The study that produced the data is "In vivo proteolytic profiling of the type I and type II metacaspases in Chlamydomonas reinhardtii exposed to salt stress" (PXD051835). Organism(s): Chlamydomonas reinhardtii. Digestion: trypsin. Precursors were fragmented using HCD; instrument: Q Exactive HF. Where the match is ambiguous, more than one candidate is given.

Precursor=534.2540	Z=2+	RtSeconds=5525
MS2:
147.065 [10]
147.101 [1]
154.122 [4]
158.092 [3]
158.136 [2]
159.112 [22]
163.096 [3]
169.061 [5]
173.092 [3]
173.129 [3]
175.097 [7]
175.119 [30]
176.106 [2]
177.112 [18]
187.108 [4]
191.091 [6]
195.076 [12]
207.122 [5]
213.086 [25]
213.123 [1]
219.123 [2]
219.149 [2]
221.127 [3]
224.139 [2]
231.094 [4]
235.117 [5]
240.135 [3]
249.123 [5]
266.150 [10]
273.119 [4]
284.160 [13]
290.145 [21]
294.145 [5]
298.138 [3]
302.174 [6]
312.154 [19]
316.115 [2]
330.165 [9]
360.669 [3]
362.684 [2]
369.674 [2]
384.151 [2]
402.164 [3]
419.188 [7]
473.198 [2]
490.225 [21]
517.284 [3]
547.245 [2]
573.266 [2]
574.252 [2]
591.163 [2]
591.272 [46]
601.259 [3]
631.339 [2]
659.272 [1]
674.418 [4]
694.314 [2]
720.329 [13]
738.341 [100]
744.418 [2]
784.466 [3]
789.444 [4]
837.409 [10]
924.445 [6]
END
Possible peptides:
1. (+42.01)-TSVFTAEDR (almost certain)
Mods: acetylation on the N-terminus | Calculated mass: 1066.4931 Da | Error: +0.3 ppm | Explained intensity: 70% | Bonds covered: 8 of 8 | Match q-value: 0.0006 | Protein: MYND-type domain-containing protein (CHLRE_06g282251v5, A0A2K3DPQ7) | Protein positions: 2-10 | Taxon: Chlamydomonas reinhardtii | Precursor neutral mass: 1066.493 Da | Order taken from the database: none
Fragment assignments: 175.12 (y1 +R), 290.15 (y2 +D), 419.19 (y3 +E), 490.23 (y4 +A), 591.27 (y5 +T), 738.34 (y6 +F), 369.67 (y6++), 837.41 (y7 +V), 924.45 (y8 +S), 231.09 (b2 +(+42.01)-TS), 330.17 (b3 +V), 158.09 (y1-NH3), 273.12 (y2-NH3), 402.16 (y3-NH3), 473.20 (y4-NH3), 573.27 (y5-H2O), 720.33 (y6-H2O), 360.67 (y6-H2O++), 213.09 (b2-H2O), 312.15 (b3-H2O), 302.17 (a3), 159.11 (int. SV-CO), 173.09 (int. TA), 187.11 (int. SV), 221.13 (int. FT-CO), 249.12 (int. FT), 316.12 (int. AED)